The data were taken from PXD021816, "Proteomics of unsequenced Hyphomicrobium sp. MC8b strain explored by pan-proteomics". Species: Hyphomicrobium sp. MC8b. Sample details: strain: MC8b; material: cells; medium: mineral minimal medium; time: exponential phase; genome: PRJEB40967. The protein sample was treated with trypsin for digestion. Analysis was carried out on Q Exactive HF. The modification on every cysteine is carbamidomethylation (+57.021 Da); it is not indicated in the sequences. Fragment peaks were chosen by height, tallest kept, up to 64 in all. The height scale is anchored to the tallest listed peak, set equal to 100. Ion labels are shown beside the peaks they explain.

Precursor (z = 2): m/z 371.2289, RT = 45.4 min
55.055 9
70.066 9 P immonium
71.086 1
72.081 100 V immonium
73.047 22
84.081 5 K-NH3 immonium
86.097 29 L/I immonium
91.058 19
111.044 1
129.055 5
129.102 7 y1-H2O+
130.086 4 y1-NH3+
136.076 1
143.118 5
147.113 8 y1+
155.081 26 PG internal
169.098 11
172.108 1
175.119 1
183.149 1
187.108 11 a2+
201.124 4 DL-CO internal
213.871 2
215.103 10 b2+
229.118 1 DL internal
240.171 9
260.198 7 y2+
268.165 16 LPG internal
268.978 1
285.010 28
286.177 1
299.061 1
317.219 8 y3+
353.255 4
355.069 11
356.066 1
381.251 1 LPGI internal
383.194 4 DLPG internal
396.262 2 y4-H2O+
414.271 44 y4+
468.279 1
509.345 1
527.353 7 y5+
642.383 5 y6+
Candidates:
1. VDLPGIK (prob. 99%)
Chemical formula: C34H60N8O10 | Theoretical neutral mass: 740.4432 Da | Error: +0.0 ppm | Bonds covered: 6 of 6